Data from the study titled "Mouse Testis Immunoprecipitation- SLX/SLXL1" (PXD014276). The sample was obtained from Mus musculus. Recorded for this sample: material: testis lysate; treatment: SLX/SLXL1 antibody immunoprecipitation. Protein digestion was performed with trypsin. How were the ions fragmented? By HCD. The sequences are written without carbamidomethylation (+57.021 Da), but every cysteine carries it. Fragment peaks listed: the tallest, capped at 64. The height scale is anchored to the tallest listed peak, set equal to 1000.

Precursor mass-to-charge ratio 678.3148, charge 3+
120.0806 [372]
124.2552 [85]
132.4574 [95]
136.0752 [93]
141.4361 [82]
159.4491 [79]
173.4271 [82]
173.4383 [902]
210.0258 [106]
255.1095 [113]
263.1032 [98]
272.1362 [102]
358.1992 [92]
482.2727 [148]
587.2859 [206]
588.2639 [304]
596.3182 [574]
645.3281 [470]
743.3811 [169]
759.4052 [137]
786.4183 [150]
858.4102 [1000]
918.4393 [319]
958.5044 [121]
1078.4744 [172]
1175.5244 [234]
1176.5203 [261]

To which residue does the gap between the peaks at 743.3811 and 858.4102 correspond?
The residue matching the gap of 115.0291 is aspartate (D), residue mass 115.0269.

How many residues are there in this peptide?
The peptide has 16 residues.

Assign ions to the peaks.
imm. F = 120.0806 | imm. Y = 136.0752 | b2-17 = 255.1095 | internal FD = 263.1032 | b2 = 272.1362 | b4 = 482.2727 | internal PLNFD = 587.2859 | y9^2 = 588.2639 | b5 = 596.3182 | y5 = 645.3281 | b6 = 743.3811 | b7 = 858.4102 | y7 = 918.4393 | y8 = 1078.4744 | y9 = 1175.5244 | y9 13C = 1176.5203

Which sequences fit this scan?
DRPLNFDPCCISYFTK
Posterior probability: 99%

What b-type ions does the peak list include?
b2, b4, b5, b6 and b7.